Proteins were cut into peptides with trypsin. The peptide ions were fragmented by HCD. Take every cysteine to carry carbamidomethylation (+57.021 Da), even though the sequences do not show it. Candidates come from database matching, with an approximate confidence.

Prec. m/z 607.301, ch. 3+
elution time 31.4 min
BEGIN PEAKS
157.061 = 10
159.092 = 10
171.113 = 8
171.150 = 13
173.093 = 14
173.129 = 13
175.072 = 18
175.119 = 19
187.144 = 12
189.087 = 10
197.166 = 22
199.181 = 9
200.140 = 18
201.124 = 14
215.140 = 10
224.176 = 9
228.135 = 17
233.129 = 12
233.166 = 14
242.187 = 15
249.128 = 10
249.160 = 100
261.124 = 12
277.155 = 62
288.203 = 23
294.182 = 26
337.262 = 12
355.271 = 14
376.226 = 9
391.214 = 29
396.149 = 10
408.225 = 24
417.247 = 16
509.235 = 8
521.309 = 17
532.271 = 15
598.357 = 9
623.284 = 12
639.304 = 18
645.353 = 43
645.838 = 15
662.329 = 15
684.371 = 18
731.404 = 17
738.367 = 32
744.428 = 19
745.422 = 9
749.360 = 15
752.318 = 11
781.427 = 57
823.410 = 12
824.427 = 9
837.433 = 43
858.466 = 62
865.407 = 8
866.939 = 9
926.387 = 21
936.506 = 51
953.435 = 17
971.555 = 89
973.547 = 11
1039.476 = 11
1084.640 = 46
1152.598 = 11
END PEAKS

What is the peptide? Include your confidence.
SSENIHEELPYINFK
Chance of being right: 99%

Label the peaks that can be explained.
157.061 (b2-18) | 175.072 (b2) | 277.155 (y2-17) | 294.182 (y2) | 391.214 (y6^2+) | 396.149 (int(HEE)) | 408.225 (y3) | 509.235 (int(IHEE)) | 521.309 (y4) | 684.371 (y5) | 781.427 (y6) | 823.410 (y13^2+) | 866.939 (y14^2+) | 926.387 (b8) | 1039.476 (b9) | 1152.598 (y9)

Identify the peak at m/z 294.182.
The peak at m/z 294.182 belongs to y2, i.e. the last 2 residues (FK), charge 1+.

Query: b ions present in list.
b2, b8 and b9.